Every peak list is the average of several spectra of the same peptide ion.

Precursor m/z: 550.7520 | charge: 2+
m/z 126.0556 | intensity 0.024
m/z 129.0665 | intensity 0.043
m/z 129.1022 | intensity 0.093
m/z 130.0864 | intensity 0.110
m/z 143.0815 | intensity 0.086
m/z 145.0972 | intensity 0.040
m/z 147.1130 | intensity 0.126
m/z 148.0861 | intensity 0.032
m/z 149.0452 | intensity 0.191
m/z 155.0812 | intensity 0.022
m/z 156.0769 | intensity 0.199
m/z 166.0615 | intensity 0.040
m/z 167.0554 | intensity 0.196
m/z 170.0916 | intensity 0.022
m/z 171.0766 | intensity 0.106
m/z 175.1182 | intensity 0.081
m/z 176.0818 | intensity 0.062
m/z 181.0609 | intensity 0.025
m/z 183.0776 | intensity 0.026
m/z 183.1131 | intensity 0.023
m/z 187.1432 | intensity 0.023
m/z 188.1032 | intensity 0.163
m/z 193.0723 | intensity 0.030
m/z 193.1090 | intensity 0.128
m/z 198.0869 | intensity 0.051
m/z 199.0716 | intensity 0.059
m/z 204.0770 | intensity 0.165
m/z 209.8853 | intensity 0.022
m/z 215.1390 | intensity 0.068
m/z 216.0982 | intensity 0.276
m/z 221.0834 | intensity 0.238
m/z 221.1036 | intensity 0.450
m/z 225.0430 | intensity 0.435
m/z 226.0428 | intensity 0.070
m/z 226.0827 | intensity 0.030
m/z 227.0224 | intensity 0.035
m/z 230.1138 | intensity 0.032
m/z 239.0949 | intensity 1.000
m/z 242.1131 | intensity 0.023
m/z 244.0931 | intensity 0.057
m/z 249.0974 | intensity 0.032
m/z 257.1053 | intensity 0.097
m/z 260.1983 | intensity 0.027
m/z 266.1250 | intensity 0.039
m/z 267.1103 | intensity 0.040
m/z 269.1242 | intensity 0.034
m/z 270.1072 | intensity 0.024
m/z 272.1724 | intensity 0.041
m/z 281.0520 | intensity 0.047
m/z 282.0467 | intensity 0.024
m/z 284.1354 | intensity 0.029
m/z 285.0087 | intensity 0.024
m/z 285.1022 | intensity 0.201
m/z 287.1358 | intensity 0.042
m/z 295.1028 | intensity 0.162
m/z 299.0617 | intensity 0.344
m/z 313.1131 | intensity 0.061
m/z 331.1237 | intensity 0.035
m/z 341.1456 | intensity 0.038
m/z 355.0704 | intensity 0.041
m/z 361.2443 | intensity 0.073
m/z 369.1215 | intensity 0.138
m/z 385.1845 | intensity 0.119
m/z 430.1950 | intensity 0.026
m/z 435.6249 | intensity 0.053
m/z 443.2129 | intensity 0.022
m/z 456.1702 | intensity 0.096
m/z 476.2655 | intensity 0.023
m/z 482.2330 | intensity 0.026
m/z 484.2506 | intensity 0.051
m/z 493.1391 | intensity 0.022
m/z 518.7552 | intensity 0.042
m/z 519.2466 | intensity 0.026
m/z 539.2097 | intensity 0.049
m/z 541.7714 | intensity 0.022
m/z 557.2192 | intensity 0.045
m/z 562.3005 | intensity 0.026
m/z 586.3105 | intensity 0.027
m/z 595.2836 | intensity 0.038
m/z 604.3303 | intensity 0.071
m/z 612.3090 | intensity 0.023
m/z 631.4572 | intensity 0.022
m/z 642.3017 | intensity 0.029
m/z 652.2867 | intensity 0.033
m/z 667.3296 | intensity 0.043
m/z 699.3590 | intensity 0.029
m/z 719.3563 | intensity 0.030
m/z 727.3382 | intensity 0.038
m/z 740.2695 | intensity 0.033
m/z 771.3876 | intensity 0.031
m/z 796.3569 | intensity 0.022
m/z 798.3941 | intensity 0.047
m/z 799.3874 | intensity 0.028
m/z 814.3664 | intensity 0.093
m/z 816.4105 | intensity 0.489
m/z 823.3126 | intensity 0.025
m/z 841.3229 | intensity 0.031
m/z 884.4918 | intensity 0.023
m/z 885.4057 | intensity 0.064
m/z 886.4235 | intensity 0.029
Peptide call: NTASDQVTQH - near certain, 99%
Modified residues: none
Elemental formula: C43H69N15O19
Share of listed intensity explained: 17%
Backbone bonds with an ion: 8 of 9
Source protein: ATP-dependent RNA helicase RhlE (rhlE, P25888)
Residues: 214-223
Protein's organism: Escherichia coli
Fragment annotation: {"y1": 156.0769, "a2": 188.1032, "b2-18": 198.0869, "b2-17": 199.0716, "b2": 216.0982, "y2-18": 266.1250, "y2-17": 267.1103, "b3-18": 269.1242, "b3-17": 270.1072, "y2": 284.1354, "b3": 287.1358, "y3": 385.1845, "y8^2": 443.2129, "y4": 484.2506, "y5-17": 595.2836, "y5": 612.3090, "y6": 727.3382, "y7-18": 796.3569, "y7": 814.3664, "y8": 885.4057, "y8 M+1": 886.4235}

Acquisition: Taxonomy: Escherichia coli. Fragmentation mode: HCD.